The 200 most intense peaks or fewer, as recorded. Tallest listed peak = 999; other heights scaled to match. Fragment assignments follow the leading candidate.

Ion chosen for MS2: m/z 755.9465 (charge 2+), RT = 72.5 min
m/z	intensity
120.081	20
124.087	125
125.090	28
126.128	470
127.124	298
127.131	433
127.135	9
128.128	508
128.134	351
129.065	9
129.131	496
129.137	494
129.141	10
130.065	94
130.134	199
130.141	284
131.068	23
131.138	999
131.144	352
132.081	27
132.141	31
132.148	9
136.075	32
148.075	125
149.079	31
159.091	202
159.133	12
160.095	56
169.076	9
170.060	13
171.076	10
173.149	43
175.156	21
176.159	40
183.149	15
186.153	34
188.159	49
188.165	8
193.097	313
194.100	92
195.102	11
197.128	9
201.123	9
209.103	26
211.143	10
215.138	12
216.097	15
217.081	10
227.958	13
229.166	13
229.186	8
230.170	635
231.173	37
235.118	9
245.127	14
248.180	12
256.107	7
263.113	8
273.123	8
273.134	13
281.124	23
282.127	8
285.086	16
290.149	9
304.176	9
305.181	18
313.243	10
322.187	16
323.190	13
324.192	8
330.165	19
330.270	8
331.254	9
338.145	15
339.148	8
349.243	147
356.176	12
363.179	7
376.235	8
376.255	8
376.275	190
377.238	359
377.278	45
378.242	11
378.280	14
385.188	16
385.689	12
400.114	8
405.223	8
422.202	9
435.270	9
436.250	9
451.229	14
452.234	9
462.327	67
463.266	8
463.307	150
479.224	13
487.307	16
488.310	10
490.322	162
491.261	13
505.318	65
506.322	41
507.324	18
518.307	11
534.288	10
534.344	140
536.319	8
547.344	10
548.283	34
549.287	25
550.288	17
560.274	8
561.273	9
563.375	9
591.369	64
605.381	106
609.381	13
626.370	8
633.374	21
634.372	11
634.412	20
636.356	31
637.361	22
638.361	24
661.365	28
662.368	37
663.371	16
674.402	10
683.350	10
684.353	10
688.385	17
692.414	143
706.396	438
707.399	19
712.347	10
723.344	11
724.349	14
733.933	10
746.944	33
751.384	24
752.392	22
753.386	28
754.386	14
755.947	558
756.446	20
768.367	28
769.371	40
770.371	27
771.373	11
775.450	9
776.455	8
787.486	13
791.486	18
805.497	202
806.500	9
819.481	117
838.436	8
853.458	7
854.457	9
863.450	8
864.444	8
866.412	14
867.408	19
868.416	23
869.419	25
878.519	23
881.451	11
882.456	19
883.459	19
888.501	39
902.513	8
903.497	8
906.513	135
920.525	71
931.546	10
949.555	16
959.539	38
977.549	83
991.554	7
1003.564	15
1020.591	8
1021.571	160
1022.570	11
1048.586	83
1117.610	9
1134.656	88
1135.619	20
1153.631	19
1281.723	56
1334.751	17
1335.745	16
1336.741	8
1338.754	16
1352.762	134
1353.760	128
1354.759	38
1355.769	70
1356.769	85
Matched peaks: 376.275 -> y1 +K[TMT6plex], 463.307 -> y2 +S, 534.344 -> y3 +A, 605.381 -> y4 +A, 692.414 -> y5 +S, 805.497 -> y6 +L, 920.525 -> y7 +D, 1021.571 -> y8 +T, 1134.656 -> y9 +I, 377.238 -> b1 +[TMT6plex]-F, 490.322 -> b2 +I, 591.369 -> b3 +T, 706.396 -> b4 +D, 819.481 -> b5 +L, 906.513 -> b6 +S, 977.549 -> b7 +A, 1048.586 -> b8 +A, 1135.619 -> b9 +S, 674.402 -> y5-H2O, 787.486 -> y6-H2O, 902.513 -> y7-H2O, 903.497 -> y7-NH3, 1003.564 -> y8-H2O, 688.385 -> b4-H2O, 888.501 -> b6-H2O, 959.539 -> b7-H2O, 1117.610 -> b9-H2O, 349.243 -> a1, 462.327 -> a2, 563.375 -> a3, 791.486 -> a5, 878.519 -> a6, 949.555 -> a7, 1020.591 -> a8, 746.944 -> p-H2O^2, 755.947 -> p^2, 197.128 -> IT-H2O internal, 201.123 -> LS internal, 215.138 -> IT internal, 217.081 -> TD internal, 330.165 -> ITD internal, 120.081 -> immonium F, 230.170 -> cleaved tag, 126.128 -> reporter ion, 127.124 -> reporter ion, 127.131 -> reporter ion, 127.135 -> reporter ion, 128.128 -> reporter ion, 128.134 -> reporter ion, 129.131 -> reporter ion, 129.137 -> reporter ion, 129.141 -> reporter ion, 130.134 -> reporter ion, 130.141 -> reporter ion, 131.138 -> reporter ion, 131.144 -> reporter ion, 132.141 -> reporter ion M+1, 132.148 -> reporter ion M+1, 231.173 -> cleaved tag M+1, 377.278 -> y1 M+1, 378.242 -> b1 M+1, 378.280 -> y1 M+2, 707.399 -> b4 M+1, 756.446 -> p^2 M+1, 806.500 -> y6 M+1, 1022.570 -> y8 M+1
Match: [TMT6plex]-FITDLSAASK[TMT6plex]
Posterior probability: 0.99
Formula: C63[13C]8H117N13[15N]2O20 | Calculated mass: 1509.8808 Da | Error: -1.6 ppm | Bond coverage: 9 of 9 | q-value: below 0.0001 | Source protein: Karst, isoform E (kst, A8JNJ6) | Observed mass: 1509.878 Da

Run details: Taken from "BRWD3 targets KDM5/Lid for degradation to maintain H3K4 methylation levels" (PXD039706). The sample was sourced from Drosophila melanogaster. Sample details: material: embryos; time: 18-24 h after egg laying; extract: anti-HA immunoprecipitation; mixed conditions: BRWD3-HA IP and Oregon-R control IP, 3 replicates each. Digestion of the proteins employed trypsin. Acquired on Orbitrap Fusion with HCD.